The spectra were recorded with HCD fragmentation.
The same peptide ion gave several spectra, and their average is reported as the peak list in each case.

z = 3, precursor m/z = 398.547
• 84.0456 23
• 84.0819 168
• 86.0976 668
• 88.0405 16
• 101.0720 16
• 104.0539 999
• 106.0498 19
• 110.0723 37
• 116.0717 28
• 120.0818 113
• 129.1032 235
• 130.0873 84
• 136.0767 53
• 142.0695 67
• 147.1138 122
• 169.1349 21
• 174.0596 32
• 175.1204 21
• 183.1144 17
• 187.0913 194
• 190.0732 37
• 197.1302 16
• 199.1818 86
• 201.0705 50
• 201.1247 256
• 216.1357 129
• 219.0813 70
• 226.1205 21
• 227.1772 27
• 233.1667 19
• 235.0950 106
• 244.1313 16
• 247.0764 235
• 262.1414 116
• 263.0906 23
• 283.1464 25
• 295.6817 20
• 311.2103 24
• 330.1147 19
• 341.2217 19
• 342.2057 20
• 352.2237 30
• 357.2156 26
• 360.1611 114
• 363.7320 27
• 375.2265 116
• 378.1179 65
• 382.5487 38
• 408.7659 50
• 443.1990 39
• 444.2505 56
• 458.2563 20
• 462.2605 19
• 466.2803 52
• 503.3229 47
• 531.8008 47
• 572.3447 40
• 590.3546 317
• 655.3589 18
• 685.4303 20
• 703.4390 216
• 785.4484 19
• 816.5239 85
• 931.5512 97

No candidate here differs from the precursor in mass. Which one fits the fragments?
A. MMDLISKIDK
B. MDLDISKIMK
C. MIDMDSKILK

Answer: A

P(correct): 0.99
Peak identities: 84.0819 (imm(K-NH3)) | 86.0976 (imm(L/I)) | 88.0405 (imm(D)) | 104.0539 (imm(M)) | 129.1032 (y1-H2O) | 130.0873 (y1-NH3) | 147.1138 (y1) | 183.1144 (internal-IS-H2O) | 199.1818 (internal-LI-CO) | 201.1247 (internal-IS) | 216.1357 (internal-SK) | 219.0813 (internal-MD-CO) | 227.1772 (internal-LI) | 235.0950 (a2) | 244.1313 (y2-H2O) | 247.0764 (internal-MD) | 262.1414 (y2) | 263.0906 (b2) | 295.6817 (y5++) | 342.2057 (internal-DLI) | 352.2237 (y6++) | 357.2156 (y3-H2O) | 360.1611 (internal-MDL) | 375.2265 (y3) | 378.1179 (b3) | 408.7659 (y7++) | 444.2505 (internal-SKID) | 466.2803 (y8++) | 503.3229 (y4) | 531.8008 (y9++) | 572.3447 (y5-H2O) | 590.3546 (y5) | 685.4303 (y6-H2O) | 703.4390 (y6) | 816.5239 (y7) | 931.5512 (y8)